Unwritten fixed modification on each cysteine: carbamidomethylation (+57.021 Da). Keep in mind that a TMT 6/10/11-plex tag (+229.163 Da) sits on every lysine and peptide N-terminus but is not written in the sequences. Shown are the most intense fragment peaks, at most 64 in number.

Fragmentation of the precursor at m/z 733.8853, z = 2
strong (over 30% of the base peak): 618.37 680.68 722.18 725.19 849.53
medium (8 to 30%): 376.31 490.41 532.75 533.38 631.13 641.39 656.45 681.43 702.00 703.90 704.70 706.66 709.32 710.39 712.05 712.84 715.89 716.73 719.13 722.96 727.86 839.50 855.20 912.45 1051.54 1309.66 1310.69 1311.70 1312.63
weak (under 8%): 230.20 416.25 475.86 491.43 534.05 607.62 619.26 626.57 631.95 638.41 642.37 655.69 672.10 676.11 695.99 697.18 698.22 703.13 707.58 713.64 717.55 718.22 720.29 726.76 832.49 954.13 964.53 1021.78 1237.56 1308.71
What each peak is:
ion	m/z
y1+	376.31
y6+	849.53
y7+	964.53
y8+	1051.54
b3+	618.37
prec-H2O++	725.19
b3+ M+1	619.26
Peptide: WSDNQSSGK
Confidence in the match: moderate
Precursor neutral mass: 1465.756 Da

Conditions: Sampled organism(s): Homo sapiens. Digested with trypsin. Instrument: Orbitrap Fusion Lumos, CID. Expect fragment mass errors of up to 0.5 m/z.